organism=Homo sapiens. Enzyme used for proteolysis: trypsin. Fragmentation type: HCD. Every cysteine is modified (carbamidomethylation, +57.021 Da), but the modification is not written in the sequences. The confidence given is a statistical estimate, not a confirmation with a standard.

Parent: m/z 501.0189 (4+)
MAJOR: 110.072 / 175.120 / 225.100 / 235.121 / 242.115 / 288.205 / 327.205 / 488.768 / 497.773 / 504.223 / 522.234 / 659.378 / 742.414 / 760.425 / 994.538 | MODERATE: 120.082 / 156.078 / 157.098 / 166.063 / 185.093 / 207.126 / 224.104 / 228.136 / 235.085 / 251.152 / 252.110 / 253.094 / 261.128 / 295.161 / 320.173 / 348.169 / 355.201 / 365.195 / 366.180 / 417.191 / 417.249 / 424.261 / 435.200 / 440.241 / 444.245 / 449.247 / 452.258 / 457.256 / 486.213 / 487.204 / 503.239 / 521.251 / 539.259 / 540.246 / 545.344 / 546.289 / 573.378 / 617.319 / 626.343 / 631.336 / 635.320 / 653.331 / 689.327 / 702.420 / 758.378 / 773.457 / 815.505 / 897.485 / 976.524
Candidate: N[Deamidated]HLSSIPSGLPHTLEELR, 0.99
Chemical formula: C87H141N25O29
Theoretical neutral mass: 2000.0327 Da
Share of listed intensity explained: 70%
Bond coverage: 13 of 17
Protein's organism: Homo sapiens
Observed mass: 2000.046 Da
Residues the ladder does not order: N1-H2, S8-L10
Fragment annotation: y1 +R = 175.120, y2 +L = 288.205, y3 +E = 417.249, y4 +E = 546.289, y5 +L = 659.378, y6 +T = 760.425, y7 +H = 897.485, y7++ = 449.247, y8 +P = 994.538, y8++ = 497.773, y11++ +SGL = 626.343, b2 +N[Deamidated]H = 253.094, b3 +L = 366.180, b5 +SS = 540.246, b6 +I = 653.331, y6-H2O = 742.414, y7-H2O++ = 440.241, y8-H2O = 976.524, y8-H2O++ = 488.768, b2-H2O = 235.085, b3-H2O = 348.169, b4-H2O = 435.200, b5-H2O = 522.234, b6-H2O = 635.320, a2 = 225.100, internal-PS-CO = 157.098, internal-PS = 185.093, internal-PH-CO = 207.126, internal-PSG-H2O = 224.104, internal-PH = 235.121, internal-PSG = 242.115, internal-HL = 251.152, internal-IPSG = 355.201, Imm-H = 110.072